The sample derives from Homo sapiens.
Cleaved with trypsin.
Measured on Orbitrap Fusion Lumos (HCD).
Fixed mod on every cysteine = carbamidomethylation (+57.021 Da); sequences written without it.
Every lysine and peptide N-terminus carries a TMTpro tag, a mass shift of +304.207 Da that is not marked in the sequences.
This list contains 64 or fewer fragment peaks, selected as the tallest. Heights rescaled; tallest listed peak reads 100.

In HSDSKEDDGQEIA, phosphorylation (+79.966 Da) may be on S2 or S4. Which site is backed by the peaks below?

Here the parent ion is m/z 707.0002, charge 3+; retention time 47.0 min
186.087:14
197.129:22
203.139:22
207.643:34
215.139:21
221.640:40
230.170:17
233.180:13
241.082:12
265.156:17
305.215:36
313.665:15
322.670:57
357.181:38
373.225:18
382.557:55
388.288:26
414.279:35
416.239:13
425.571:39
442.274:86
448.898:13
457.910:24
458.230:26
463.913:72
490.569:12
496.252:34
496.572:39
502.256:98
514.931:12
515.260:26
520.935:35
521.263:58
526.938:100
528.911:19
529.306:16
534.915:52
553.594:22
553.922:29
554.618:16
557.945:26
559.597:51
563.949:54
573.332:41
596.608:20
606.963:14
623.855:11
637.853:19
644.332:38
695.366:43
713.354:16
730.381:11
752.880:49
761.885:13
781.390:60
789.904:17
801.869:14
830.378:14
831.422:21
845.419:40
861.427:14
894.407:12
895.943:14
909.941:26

The fragment evidence, b(2)²⁺ at 265.156, b(3)²⁺ at 322.670 and b(3) at 644.332, agrees with S4 but not with S2. The peptide is HSDS[Phospho]KEDDGQEIA; the site is S4.

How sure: 99%
Peak annotations:
203.139 → y(2) +IA
442.274 → b(1) +H
221.640 → b(1)²⁺
529.306 → b(2) +S
265.156 → b(2)²⁺
644.332 → b(3) +D
322.670 → b(3)²⁺
801.869 → b(8)²⁺
830.378 → b(9)²⁺ +G
894.407 → b(10)²⁺ +Q
313.665 → b(3)-H2O²⁺
713.354 → b(4)-H3PO4
357.181 → b(4)-H3PO4²⁺
573.332 → b(5)-H3PO4²⁺
637.853 → b(6)-H3PO4²⁺
695.366 → b(7)-H3PO4²⁺
752.880 → b(8)-H3PO4²⁺
781.390 → b(9)-H3PO4²⁺
845.419 → b(10)-H3PO4²⁺
909.941 → b(11)-H3PO4²⁺
414.279 → a(1)
305.215 → whole tag